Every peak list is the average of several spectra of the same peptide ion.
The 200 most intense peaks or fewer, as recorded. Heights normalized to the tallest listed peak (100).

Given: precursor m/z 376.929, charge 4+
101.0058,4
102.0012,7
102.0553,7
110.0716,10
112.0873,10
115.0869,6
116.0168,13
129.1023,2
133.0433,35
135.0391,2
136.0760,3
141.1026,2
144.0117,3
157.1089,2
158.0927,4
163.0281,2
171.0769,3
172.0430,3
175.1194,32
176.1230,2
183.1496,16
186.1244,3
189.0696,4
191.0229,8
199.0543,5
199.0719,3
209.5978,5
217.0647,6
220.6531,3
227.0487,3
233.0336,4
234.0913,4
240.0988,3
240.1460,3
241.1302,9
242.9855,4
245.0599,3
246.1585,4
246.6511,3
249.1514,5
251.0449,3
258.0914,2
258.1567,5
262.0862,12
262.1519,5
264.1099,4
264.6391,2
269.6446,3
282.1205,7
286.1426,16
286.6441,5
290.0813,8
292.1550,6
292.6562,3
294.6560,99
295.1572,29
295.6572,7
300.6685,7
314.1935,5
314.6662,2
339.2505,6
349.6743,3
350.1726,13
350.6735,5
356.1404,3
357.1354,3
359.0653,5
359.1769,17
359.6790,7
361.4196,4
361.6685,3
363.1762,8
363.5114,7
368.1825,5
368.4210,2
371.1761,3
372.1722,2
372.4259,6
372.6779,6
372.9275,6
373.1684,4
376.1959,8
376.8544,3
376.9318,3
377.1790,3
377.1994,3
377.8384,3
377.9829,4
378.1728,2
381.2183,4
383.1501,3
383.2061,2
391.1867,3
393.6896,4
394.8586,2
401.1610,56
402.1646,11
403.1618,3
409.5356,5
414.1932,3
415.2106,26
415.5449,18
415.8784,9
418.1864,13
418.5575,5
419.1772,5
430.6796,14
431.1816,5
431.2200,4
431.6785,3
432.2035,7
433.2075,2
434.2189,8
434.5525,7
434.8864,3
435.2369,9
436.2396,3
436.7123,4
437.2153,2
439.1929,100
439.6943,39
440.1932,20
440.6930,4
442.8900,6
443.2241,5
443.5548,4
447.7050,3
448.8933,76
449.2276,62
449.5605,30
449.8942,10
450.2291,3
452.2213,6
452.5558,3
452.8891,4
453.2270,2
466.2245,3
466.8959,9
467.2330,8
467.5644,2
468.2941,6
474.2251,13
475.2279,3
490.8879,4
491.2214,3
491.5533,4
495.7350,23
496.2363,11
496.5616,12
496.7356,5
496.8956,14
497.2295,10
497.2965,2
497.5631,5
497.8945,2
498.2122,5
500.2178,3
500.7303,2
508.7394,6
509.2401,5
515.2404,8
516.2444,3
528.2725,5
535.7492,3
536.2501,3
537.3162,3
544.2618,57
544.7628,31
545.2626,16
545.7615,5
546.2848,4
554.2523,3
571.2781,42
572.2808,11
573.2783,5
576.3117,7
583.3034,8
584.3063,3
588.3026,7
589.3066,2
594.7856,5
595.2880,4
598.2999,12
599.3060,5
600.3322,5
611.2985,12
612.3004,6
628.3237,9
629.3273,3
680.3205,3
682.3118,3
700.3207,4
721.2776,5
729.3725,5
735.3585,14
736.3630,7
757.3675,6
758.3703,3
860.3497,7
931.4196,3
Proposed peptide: C(cam)TRPIC(cam)EPC(cam)RR
Confidence in the match: confident, 99%
Elemental formula: C58H101N23O18S3
Calculated monoisotopic mass: 1503.6857 Da
Fragment annotation:
- y_6^2, 439.1929
- y_4^2, 294.6560
- y_10^3, 448.8933
- y_10^3 M+1, 449.2276
- y_8^2, 544.2618
- b_3-NH3, 401.1610
- y_4-NH3, 571.2781
- y_6^2 M+1, 439.6943
- a_1, 133.0433
- y_1, 175.1194
- y_8^2 M+1, 544.7628
- y_10^3 M+2, 449.5605
- y_4^2 M+1, 295.1572
- y_9^3, 415.2106
- y_7^2, 495.7350
- y_6^2 M+2, 440.1932
- y_9^3 M+1, 415.5449
- y_5^2, 359.1769
- y_4-NH3^2, 286.1426
- y_8^2 M+2, 545.2626
- y_6-NH3^2, 430.6796
- y_3-NH3, 474.2251
- y_5-H2O^2, 350.1726
- b_3, 418.1864
- b_5-NH3, 611.2985
- b_2, 262.0862
- b_3-NH3 M+1, 402.1646
- y_4-NH3 M+1, 572.2808
- y_7^2 M+1, 496.2363
- y_10^3 M+3, 449.8942
- imm(R-NH3), 112.0873
- y_9^3 M+2, 415.8784
- b_5, 628.3237
- b_4, 515.2404
- y_8^3, 363.1762
- int. C(cam)E, 290.0813
- y_8^3 M+1, 363.5114
- y_6-NH3, 860.3497
- y_4^2 M+2, 295.6572
- imm(E), 102.0553
- y_4, 588.3026
- y_5^2 M+1, 359.6790
- p-H2O^4 M+1, 372.6779
- int. TRPI, 468.2941
- b_5-NH3 M+1, 612.3004
- p-H2O^4, 372.4259
- p-H2O^4 M+2, 372.9275
- y_8^2 M+3, 545.7615
- y_7^2 M+2, 496.7356
- y_5-H2O^2 M+1, 350.6735
- int. TR, 258.1567
- a_5, 600.3322
- y_4-NH3 M+2, 573.2783
- b_3^2, 209.5978
- y_6-NH3^2 M+1, 431.1816
- y_2-NH3, 314.1935
- b_4-NH3, 498.2122
- y_4-NH3^2 M+1, 286.6441
- a_2, 234.0913
- y_1-NH3, 158.0927
- y_6^2 M+3, 440.6930
- y_5-NH3, 700.3207
- int. PC(cam)R, 414.1932
- b_5 M+1, 629.3273
- int. PIC(cam), 371.1761
- y_8-NH3^2 M+1, 536.2501
- p^4 M+1, 377.1790
- y_3-NH3 M+1, 475.2279
- int. PIC(cam)E, 500.2178
- int. TR-H2O, 240.1460
- b_4 M+1, 516.2444
- int. IC(cam)E, 403.1618
- y_8-NH3^2, 535.7492
- p^4, 376.9318
- y_6-NH3^2 M+2, 431.6785
- y_1 M+1, 176.1230
- y_4 M+1, 589.3066
- b_5^2, 314.6662
- int. PC(cam), 258.0914
- y_1-H2O, 157.1089

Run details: Taxonomy: Homo sapiens. Fragmentation used: HCD.